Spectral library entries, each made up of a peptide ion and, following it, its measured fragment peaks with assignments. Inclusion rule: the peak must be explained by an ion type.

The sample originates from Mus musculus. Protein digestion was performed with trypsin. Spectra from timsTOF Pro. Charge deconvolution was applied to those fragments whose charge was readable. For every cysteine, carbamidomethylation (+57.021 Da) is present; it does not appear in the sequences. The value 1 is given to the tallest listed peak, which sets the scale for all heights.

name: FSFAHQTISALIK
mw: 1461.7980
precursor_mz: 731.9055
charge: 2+
mz_values: [260.198,364.164,382.176,484.232,531.349,562.276,590.272,644.433,718.329,745.480,801.366,819.377,873.538,932.462,1001.483,1010.597,1019.490,1072.518,1081.633,1090.528,1185.600,1203.611,1228.702,1315.731,1316.693,1462.803]
intensity_values: [0.01,0.02,0.01,0.01,0.02,0.03,0.04,0.01,0.04,0.05,0.01,0.03,0.06,0.04,0.03,0.10,0.03,0.05,0.05,0.06,0.01,0.05,0.06,0.05,0.01,1.00]
annotation: ["y2","b3-H2O","b3","int FAHQ","y5","a5","b5","y6","b6","y7","b7-H2O","b7","y8","b8","b9-H2O","y9","b9","b10-H2O","y10","b10","b11-H2O","b11","y11","y12","b12","precursor"]
P(correct): 99%

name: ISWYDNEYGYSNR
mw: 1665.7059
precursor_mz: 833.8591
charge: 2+
mz_values: [369.192,376.193,387.200,465.174,522.271,539.256,550.259,552.204,596.278,665.290,742.313,759.341,888.379,908.375,1002.423,1054.418,1117.452,1280.517,1449.572,1466.593,1553.621,1666.717]
intensity_values: [0.21,0.22,0.13,0.14,0.12,0.16,0.05,0.08,0.69,0.12,0.05,0.79,0.32,0.17,0.44,0.06,0.75,0.42,0.31,0.97,0.31,1.00]
annotation: ["b3-H2O","y3","b3","int WYD","a4","y4","b4","int SWYD","y5","b5","y6-NH3","y6","y7","b7","y8","b8-NH3","y9","y10","y11-NH3","y11","y12","precursor"]
P(correct): 99%

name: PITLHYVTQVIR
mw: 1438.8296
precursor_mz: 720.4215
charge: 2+
mz_values: [294.179,312.190,352.196,407.264,425.274,515.327,534.339,544.321,562.334,616.374,697.397,715.445,725.394,824.470,878.507,1015.567,1128.649,1152.639,1211.675,1229.698,1342.780,1439.833]
intensity_values: [0.02,0.07,0.03,0.02,0.03,0.02,0.05,0.02,0.07,0.08,0.01,0.17,0.05,0.03,0.29,0.36,0.06,0.01,0.01,0.02,0.04,1.00]
annotation: ["b3-H2O","b3","int TLH","b4-H2O","b4","y4","a5","b5-H2O","b5","y5","a6","y6","b6","b7","y7","y8","y9","b10","y10-H2O","y10","y11","precursor"]
P(correct): 99%